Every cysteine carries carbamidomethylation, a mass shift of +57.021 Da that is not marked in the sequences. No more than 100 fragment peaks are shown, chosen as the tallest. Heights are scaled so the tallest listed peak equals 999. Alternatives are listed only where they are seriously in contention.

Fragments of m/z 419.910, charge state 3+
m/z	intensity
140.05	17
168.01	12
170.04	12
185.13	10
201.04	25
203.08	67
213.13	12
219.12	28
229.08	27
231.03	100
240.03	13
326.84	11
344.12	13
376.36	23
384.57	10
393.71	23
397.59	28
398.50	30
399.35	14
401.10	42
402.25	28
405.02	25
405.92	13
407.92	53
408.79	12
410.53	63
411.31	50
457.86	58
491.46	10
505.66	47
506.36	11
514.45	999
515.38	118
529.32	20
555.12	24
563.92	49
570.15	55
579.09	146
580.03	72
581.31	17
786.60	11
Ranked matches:
#1 TEIKQELRQL - very high
Mods: none
Formula: C54H96N16O18
Theoretical neutral mass: 1256.7089 Da
Matched intensity: 61%
Cleavages seen: 6 of 9
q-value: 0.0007
Species: Bacillus subtilis
Observed mass: 1256.708 Da
Order taken from the database: Q5-E6, L7-Q9
Interpreted peaks: 514.45 y8++, 579.09 y9++, 231.03 b2+, 203.08 a2+, 457.86 y7++, 563.92 b9++, 393.71 y6++, 529.32 y4+

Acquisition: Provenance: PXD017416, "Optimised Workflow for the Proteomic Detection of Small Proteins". The origin of the sample is Bacillus subtilis subsp. subtilis str. 168. Sample conditions: strain: 168 trp+; material: cells; extract: Lys-C digest; method: LTQ Orbitrap Elite, CID. MS2 fragmentation method: CID. Fragment m/z values are accurate only to about 0.5.